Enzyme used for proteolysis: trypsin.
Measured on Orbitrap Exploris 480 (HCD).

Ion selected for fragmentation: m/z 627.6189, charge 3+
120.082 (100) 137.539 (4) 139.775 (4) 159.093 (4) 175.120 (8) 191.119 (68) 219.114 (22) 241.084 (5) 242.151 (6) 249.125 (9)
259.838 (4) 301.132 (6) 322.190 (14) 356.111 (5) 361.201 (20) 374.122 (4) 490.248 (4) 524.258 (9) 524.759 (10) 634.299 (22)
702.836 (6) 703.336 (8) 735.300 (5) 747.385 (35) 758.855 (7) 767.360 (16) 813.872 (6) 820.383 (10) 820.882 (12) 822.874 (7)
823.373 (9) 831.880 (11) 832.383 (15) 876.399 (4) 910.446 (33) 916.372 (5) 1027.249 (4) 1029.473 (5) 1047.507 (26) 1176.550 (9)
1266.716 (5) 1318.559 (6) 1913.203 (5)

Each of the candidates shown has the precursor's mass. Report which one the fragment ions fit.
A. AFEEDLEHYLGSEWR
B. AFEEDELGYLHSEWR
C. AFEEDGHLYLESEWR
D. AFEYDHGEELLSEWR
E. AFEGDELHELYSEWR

Candidate A: AFEEDLEHYLGSEWR. Matched b and y fragment ions: 13 for A, 9 for B, 7 for C, 6 for D and 6 for E.

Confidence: 99%
Fragment ions: 175.12: y1 | 361.20: y2 | 490.25: y3 | 634.30: y5 | 747.39: y6 | 910.45: y7 | 1047.51: y8 | 524.26: y8²⁺ | 1176.55: y9 | 702.84: y11²⁺ | 767.36: y12²⁺ | 831.88: y13²⁺ | 219.11: b2 | 822.87: y13-H2O²⁺ | 823.37: y13-NH3²⁺ | 191.12: a2 | 301.13: int. HY | 356.11: int. EED-H2O | 374.12: int. EED | 120.08: Imm-F | 159.09: Imm-W | 524.76: y8²⁺ M+1 | 703.34: y11²⁺ M+1 | 832.38: y13²⁺ M+1